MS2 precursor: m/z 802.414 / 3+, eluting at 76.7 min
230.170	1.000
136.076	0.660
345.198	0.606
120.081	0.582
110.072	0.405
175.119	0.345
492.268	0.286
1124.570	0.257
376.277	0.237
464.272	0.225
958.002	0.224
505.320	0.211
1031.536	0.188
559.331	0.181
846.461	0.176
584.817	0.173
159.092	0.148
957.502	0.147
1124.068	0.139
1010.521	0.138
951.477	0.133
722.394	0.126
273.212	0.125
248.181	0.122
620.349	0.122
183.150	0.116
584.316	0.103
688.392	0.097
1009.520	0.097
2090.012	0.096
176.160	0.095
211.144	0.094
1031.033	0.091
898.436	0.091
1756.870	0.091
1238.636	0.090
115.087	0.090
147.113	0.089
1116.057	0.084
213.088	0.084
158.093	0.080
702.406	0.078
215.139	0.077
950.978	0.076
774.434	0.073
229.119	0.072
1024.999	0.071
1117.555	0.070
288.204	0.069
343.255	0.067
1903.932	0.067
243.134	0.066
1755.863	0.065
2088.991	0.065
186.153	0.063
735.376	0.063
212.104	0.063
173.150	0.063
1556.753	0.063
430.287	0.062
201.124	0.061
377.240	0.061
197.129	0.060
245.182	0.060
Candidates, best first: no reliable match
Measured neutral mass: 2404.220 Da

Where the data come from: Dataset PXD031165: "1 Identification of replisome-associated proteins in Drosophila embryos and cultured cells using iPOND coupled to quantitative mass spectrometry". Sampled organism(s): Drosophila melanogaster. The sample: extract: iPOND streptavidin pull-down of EdU-labelled nascent chromatin; multiplexed conditions: EdU pulse and thymidine chase replicates. For digestion, trypsin was used. How were the ions fragmented? By HCD.